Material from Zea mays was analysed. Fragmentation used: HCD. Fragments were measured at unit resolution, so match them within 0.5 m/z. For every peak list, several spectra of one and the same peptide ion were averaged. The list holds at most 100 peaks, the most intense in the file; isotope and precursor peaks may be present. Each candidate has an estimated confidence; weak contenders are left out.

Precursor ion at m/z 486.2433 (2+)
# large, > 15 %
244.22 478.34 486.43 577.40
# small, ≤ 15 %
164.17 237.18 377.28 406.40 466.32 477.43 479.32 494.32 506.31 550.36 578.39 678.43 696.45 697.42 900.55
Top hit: AADHVTTEK [99%]
Elemental formula: C40H66N12O16
Residues whose order the peaks leave open: A2-H4, T7-K9
Fragment assignments:
y3 377.28
y7-H2O++ 406.40
precursor-H2O++ 477.43
y4 478.34
y4 iso1 479.32
b5 494.32
y5 577.40
y5 iso1 578.39
b7-H2O 678.43
y8 900.55